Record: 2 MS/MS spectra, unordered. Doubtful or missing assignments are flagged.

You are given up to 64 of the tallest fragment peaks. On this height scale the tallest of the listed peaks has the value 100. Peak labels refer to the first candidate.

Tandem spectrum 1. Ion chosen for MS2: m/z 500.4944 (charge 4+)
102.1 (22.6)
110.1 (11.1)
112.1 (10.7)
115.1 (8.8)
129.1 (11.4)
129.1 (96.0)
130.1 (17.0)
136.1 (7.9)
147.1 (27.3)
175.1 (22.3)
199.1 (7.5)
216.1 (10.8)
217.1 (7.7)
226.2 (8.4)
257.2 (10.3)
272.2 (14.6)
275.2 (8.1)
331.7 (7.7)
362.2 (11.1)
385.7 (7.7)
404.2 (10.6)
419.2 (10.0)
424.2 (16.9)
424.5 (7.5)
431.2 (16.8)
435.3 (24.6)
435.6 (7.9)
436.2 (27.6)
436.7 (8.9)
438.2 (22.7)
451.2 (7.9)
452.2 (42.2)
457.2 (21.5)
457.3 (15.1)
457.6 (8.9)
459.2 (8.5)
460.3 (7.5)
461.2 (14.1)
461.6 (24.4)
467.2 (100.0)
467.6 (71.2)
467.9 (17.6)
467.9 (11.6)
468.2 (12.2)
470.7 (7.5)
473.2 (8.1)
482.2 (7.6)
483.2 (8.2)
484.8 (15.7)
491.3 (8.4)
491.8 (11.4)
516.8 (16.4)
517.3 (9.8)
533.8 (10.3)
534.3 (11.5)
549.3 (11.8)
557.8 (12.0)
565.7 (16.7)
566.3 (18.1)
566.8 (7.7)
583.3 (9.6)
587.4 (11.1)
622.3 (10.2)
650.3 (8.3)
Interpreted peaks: none
Call: none found

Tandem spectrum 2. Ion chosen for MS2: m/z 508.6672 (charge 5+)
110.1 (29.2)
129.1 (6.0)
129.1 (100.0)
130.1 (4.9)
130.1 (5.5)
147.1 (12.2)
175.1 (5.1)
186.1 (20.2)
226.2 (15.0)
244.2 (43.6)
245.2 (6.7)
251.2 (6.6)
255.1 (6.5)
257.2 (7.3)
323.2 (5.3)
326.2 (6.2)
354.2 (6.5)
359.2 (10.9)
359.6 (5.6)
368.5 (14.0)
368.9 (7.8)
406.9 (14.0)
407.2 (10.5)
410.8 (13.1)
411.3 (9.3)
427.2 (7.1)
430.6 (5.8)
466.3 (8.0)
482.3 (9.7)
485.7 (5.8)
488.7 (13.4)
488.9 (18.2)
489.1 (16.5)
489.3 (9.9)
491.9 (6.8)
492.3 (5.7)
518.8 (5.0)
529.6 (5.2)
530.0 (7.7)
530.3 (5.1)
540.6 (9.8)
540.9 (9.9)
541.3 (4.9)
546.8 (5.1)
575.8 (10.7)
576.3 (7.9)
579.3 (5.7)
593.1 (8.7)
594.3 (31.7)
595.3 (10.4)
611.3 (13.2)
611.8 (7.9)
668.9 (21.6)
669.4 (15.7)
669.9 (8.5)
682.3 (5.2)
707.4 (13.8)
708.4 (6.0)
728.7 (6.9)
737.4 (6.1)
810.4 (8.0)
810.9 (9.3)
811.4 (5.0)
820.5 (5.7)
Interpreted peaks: none
Call: none found

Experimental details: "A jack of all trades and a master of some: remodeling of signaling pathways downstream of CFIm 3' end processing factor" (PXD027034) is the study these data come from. The specimen is from Homo sapiens. The instrument in this experiment was Q Exactive HF. The fragment scans are low resolution (about ±0.5 m/z).